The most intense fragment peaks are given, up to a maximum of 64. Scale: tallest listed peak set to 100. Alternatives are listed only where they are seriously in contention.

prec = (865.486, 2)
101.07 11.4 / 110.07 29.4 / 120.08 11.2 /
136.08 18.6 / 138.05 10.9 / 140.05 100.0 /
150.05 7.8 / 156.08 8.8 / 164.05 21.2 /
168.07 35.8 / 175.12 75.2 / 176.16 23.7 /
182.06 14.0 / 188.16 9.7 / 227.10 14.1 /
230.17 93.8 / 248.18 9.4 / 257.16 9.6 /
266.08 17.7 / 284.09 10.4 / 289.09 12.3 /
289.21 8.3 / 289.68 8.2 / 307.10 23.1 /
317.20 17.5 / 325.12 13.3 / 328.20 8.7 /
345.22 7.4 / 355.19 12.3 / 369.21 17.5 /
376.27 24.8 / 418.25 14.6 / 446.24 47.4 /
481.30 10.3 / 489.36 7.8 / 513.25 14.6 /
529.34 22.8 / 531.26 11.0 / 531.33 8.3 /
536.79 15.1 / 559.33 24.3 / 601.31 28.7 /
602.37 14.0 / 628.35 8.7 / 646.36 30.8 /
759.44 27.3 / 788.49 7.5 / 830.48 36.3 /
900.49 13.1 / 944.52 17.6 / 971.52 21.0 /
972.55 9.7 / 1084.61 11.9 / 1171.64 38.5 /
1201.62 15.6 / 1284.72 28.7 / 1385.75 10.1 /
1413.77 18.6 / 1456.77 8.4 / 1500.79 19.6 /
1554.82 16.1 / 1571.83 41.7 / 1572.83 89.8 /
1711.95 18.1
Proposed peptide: [+229.1629]-SELSLANQELAAVR
Confidence in the match: very strong, 99%
Close rivals: none in contention
Modifications: a TMT 6/10/11-plex tag on the N-terminus | Molecular formula: C71[13C]4H129N20[15N]O25 | Calculated mass: 1728.9573 Da | Intensity explained: 46% | Backbone bonds with an ion: 11 of 13 | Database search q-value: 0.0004 | From protein: Uncharacterized protein (NEMVEDRAFT_v1g215518, A7SPQ2) | Protein's organism: Nematostella vectensis | Neutral mass: 1728.957 Da | Residues whose order the peaks leave open: Q8-E9, L10-A11
Fragment assignments:
imm. Q 101.07
y1 175.12
cleaved tag 230.17
y2-17 257.16
a1 289.21
b1 317.20
y3-17 328.20
y3 345.22
a2 418.25
b2 446.24
y5 529.34
a3 531.33
b3 559.33
b4-18 628.35
b4 646.36
b5 759.44
b6 830.48
y8 900.49
b7 944.52
y9 971.52
y10 1084.61
y11 1171.64
b9 1201.62
y12 1284.72
b11 1385.75
y13 1413.77
b12 1456.77

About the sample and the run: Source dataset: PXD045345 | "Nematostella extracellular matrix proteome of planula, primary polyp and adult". Organism(s): Nematostella vectensis. Experimental condition: material: decellularized mesoglea (extracellular matrix). The protease here was trypsin. MS instrument: Q Exactive.